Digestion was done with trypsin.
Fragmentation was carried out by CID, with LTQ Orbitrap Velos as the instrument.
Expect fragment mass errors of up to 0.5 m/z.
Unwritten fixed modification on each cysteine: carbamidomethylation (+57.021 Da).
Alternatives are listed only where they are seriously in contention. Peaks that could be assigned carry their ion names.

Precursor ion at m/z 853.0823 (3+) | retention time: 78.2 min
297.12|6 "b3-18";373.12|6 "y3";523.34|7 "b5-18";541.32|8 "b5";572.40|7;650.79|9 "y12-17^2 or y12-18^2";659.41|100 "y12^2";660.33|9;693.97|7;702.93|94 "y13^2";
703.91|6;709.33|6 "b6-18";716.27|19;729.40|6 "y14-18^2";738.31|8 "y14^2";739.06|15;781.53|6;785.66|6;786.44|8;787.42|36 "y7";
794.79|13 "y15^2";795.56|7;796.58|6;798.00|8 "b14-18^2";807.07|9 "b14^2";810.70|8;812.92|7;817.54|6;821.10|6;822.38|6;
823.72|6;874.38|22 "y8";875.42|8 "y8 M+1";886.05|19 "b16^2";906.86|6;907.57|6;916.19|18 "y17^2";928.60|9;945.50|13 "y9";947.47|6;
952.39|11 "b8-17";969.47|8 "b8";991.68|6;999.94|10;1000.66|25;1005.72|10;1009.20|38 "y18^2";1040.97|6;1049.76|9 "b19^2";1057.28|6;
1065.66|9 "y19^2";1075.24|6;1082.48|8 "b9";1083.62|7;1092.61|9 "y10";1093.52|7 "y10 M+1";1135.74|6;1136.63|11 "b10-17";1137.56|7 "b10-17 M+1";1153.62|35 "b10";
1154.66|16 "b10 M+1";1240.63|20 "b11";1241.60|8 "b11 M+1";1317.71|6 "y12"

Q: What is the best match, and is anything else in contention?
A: EGQLIWNQLASPQM(+15.99)ASPETSPEK - secure

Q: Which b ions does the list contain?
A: b5, b8, b9, b10, b11, b14, b16 and b19.

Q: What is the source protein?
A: PB1 domain-containing protein (mhp683, Q5ZZM4, Mesomycoplasma hyopneumoniae), residues 880 to 902.

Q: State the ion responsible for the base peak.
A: What appears at m/z 659.41 is y12^2, namely the last 12 residues (PQMASPETSPEK), charge 2+.

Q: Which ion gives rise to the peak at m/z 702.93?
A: The signal at m/z 702.93 corresponds to y13^2, namely the last 13 residues (SPQMASPETSPEK), charge 2+.